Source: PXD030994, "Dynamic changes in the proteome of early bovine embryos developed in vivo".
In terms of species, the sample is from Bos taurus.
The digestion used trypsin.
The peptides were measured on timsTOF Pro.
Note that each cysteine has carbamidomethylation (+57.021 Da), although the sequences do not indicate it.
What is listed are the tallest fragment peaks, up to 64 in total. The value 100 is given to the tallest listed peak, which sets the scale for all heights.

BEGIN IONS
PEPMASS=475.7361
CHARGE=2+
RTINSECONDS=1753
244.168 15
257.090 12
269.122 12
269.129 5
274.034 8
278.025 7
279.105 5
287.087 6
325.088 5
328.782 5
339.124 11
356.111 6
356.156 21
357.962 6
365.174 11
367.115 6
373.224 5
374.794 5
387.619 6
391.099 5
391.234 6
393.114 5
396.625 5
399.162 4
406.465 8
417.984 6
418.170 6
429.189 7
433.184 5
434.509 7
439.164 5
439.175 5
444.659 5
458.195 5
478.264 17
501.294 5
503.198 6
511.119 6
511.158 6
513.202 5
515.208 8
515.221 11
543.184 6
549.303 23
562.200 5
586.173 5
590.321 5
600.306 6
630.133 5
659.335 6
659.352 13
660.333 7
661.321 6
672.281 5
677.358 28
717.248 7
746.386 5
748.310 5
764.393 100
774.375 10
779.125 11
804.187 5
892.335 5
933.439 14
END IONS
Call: WSQASFPK
Chance of being right: 0.99
Not ruled out: nothing close
Formula: C45H63N11O12
Monoisotopic mass: 949.4658 Da
Precursor error: -8.5 ppm
Explained intensity: 37%
Backbone bonds with an ion: 6 of 7
Protein's organism: Bos taurus
Measured neutral mass: 949.458 Da
Ions assigned: 244.17: y2 | 373.22: y3-H2O | 391.23: y3 | 478.26: y4 | 549.30: y5 | 659.35: y6-H2O | 660.33: y6-NH3 | 677.36: y6 | 746.39: y7-H2O | 764.39: y7